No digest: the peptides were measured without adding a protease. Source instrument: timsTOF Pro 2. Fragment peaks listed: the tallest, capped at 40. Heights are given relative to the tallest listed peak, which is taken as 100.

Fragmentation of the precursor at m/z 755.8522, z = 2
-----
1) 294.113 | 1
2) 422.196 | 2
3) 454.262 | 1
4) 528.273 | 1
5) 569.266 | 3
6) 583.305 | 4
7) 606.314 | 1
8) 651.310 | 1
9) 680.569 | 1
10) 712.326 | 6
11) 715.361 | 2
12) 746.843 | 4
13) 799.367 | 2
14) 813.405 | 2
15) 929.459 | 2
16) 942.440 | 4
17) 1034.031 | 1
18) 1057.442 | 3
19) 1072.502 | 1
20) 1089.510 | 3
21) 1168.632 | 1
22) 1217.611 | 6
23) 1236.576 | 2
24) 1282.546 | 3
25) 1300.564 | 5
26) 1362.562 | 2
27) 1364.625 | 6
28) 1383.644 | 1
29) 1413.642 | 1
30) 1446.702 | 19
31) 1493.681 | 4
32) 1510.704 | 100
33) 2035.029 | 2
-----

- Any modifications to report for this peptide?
  Yes, it is modified: oxidation on M11.

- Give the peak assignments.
  prec = 1510.704 | b11 = 1364.625 | b6 = 712.326 | b10 = 1217.611 | y10 = 1300.564 | prec-H2O 2+ = 746.843 | b5 = 583.305 | b8 = 942.440 | b9 = 1089.510 | y4 = 569.266 | y10-H2O = 1282.546 | y8 = 1057.442 | y10-CH4SO = 1236.576 | y6 = 799.367 | y3 = 422.196 | b7 = 813.405 | y2 = 294.113 | y11 = 1413.642 | b4 = 454.262 | b9-NH3 = 1072.502

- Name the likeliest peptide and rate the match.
  PLDKEETEFKM[+15.9949]Q
Est. probability: 99%

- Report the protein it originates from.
  Microtubule-associated protein 2 (Map2, P15146), residues 174 to 185.

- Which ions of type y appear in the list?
  y2, y3, y4, y6, y8, y10 and y11.